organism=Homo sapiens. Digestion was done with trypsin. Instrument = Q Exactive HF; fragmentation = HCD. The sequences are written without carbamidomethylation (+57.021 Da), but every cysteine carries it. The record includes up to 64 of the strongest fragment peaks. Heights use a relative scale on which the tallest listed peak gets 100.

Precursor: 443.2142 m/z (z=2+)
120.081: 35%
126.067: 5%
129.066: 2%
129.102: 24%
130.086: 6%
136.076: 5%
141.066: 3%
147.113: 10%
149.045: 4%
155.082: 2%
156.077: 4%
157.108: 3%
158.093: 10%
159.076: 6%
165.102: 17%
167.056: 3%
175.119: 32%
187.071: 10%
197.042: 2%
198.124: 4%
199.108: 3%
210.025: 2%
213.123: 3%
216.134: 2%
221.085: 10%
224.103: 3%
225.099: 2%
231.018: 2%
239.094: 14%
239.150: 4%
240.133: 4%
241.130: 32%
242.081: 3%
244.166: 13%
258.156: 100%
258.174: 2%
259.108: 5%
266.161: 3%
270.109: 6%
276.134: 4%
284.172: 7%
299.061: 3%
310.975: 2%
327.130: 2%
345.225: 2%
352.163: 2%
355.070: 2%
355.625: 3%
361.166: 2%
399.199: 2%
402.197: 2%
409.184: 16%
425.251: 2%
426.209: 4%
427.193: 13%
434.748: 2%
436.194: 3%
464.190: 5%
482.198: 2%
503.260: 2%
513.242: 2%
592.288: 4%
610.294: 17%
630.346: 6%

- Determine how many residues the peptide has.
  The peptide has 7 residues.

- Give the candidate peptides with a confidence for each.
  FQPNDHK - good

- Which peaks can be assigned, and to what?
  120.081 (immonium F), 129.102 (y1-H2O), 610.294 (y5), 147.113 (y1), 284.172 (y2), 130.086 (y1-NH3), 259.108 (b2-NH3), 276.134 (b2), 592.288 (y5-H2O), 266.161 (y2-H2O), 513.242 (y4), 399.199 (y3), 361.166 (y6-NH3^2)

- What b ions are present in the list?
  b2.

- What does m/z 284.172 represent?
  At m/z 284.172: y2, corresponding to the last 2 residues (HK), charge 1+.